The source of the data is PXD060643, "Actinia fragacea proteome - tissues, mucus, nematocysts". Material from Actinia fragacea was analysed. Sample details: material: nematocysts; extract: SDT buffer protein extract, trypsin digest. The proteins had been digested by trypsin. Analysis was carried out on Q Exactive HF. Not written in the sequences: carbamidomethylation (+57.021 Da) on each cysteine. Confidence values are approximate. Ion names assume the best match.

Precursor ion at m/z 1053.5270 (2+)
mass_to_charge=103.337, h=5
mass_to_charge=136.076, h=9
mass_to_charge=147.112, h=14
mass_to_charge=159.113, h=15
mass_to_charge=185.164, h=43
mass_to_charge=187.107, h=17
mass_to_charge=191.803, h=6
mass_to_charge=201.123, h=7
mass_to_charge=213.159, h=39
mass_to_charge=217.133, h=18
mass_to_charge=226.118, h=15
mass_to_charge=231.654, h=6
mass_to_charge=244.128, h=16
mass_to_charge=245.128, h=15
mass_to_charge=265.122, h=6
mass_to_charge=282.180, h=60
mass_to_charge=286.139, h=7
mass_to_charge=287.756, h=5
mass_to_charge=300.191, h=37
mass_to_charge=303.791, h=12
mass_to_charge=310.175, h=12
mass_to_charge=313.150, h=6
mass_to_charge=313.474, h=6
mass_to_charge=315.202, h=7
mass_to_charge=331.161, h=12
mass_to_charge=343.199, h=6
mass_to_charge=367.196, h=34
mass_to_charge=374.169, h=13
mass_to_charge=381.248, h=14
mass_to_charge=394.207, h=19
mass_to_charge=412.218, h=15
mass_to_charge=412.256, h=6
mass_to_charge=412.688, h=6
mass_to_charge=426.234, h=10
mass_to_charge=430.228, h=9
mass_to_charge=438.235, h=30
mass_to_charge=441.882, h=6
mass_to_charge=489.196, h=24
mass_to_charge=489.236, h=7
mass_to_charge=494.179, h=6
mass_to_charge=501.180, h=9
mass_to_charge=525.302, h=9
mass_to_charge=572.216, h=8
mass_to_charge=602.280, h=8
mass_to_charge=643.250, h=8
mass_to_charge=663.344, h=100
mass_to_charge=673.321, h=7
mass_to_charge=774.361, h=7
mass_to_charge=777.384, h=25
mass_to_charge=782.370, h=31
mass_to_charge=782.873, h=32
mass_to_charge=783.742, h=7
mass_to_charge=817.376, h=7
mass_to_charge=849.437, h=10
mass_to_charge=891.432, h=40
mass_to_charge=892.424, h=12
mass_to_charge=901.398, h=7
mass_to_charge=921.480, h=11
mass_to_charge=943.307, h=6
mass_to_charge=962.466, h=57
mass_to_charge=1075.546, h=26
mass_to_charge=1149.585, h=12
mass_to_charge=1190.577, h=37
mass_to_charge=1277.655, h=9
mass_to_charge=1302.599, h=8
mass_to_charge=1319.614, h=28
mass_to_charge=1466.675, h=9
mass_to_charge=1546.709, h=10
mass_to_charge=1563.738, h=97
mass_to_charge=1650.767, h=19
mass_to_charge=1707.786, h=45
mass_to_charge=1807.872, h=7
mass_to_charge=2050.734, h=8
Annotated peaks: 147.11 -> y1 +K; 310.18 -> y2 +Y; 367.20 -> y3 +G; 438.24 -> y4 +A; 663.34 -> y6 +PQ; 777.38 -> y7 +N; 891.43 -> y8 +N; 962.47 -> y9 +A; 1075.55 -> y10 +L; 1190.58 -> y11 +D; 1319.61 -> y12 +E; 1466.68 -> y13 +F; 1563.74 -> y14 +P; 782.37 -> y14^2; 1650.77 -> y15 +S; 1707.79 -> y16 +G; 213.16 -> b2 +VI; 300.19 -> b3 +S; 1302.60 -> y12-17; 1546.71 -> y14-17; 817.38 -> y15-17^2; 282.18 -> b3-18; 381.25 -> b4-18; 525.30 -> b6-18; 185.16 -> a2; 159.11 -> int. SV-28; 187.11 -> int. SV; 201.12 -> int. IS; 217.13 -> int. PF-28; 226.12 -> int. PQ; 244.13 -> int. SVG; 245.13 -> int. PF; 331.16 -> int. SVGS; 374.17 -> int. PFE; 489.20 -> int. PFED; 602.28 -> int. PFEDL; 673.32 -> int. PFEDLA; 136.08 -> immonium Y; 782.87 -> y14^2 13C
Sequence: VISVGSPFEDLANNPQAGYK
How sure: firm, 99%
Also possible: none close
Formula: C94H144N24O31
Mass error: -1.7 ppm
Explained intensity: 79%
Neutral mass: 2105.039 Da
Order not shown by the fragments: V1-I2, P15-Q16